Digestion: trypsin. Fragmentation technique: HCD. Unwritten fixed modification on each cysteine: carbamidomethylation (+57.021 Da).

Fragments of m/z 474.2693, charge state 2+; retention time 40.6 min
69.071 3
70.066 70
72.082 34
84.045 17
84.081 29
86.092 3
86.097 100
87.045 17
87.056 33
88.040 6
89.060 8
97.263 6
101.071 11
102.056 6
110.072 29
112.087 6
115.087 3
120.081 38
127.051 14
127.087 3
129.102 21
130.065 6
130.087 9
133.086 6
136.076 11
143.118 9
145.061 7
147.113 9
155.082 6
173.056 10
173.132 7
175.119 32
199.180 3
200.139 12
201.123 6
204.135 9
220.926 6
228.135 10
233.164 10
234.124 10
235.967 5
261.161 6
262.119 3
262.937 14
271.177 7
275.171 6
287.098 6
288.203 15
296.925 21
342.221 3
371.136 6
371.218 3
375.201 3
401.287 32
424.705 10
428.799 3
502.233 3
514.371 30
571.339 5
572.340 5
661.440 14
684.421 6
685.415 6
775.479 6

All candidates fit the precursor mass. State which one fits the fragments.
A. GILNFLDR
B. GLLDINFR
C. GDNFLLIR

GDNFLLIR, option C.

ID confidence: firm, 99%
Peak identities:
| m/z | ion |
|---|---|
| 86.097 | Imm-L/I |
| 120.081 | Imm-F |
| 87.056 | Imm-N |
| 175.119 | y1 |
| 401.287 | y3 |
| 514.371 | y4 |
| 288.203 | y2 |
| 661.440 | y5 |
| 173.056 | b2 |
| 145.061 | a2 |
| 271.177 | y2-NH3 |
| 775.479 | y6 |
| 112.087 | Imm-R-NH3 |
| 88.040 | Imm-D |
| 287.098 | b3 |
| 375.201 | internal-NFL |